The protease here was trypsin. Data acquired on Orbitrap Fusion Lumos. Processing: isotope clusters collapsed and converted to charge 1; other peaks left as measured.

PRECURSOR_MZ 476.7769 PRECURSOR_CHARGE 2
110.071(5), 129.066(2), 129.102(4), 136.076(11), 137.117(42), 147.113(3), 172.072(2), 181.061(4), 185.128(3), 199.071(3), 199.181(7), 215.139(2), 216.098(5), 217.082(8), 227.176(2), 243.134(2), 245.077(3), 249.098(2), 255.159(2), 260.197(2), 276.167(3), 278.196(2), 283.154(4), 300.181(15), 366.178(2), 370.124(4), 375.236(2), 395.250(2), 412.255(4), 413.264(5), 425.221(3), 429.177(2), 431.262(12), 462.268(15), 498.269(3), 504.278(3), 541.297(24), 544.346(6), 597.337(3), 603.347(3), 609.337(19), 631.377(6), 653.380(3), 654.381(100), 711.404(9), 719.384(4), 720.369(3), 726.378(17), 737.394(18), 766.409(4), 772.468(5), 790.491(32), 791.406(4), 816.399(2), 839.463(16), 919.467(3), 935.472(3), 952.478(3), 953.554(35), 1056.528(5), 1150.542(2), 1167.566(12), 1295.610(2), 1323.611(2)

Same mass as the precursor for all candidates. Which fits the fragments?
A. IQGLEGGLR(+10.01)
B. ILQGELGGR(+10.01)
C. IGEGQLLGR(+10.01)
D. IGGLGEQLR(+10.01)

B, namely ILQGELGGR(+10.01).

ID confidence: very high
Labelled peaks:
mz,ion
185.128,y(1)
726.378,y(7)
839.463,y(8)
227.176,b(2)
412.255,b(4)
541.297,b(5)
654.381,b(6)
711.404,b(7)
199.181,a(2)